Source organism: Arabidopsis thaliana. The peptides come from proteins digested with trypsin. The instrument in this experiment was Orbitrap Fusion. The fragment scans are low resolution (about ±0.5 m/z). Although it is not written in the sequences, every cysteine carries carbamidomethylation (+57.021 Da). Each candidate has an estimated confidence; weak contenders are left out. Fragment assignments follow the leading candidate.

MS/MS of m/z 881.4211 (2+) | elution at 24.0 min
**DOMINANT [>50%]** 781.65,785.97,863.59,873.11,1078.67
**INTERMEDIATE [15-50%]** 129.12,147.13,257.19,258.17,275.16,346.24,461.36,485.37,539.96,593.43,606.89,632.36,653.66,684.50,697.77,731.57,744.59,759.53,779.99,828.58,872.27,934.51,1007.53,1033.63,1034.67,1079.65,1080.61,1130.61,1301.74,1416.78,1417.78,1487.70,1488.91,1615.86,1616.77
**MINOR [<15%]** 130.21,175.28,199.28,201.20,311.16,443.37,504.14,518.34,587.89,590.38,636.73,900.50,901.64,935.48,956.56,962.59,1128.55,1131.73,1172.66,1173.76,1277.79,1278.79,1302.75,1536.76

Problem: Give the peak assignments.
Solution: 147.13 y1; 201.20 b2; 257.19 y2-H2O; 258.17 y2-NH3; 275.16 y2; 311.16 b4-H2O; 346.24 y3; 443.37 y4-H2O; 461.36 y4; 485.37 b5; 590.38 y5; 632.36 b6; 744.59 b15^2; 781.65 y15^2; 828.58 b8; 863.59 y8; 872.27 precursor-H2O^2; 934.51 y9; 935.48 y9+i; 956.56 b10; 1033.63 y10; 1034.67 y10+i; 1130.61 y11; 1131.73 y11+i; 1172.66 b12; 1173.76 b12+i; 1277.79 y12; 1301.74 b13; 1302.75 b13+i; 1416.78 b14; 1417.78 b14+i; 1487.70 b15; 1615.86 b16; 1616.77 b16+i

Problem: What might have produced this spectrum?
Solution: AEAGRFPVAGSEEDAQK
How sure: near certain
Not ruled out: n/a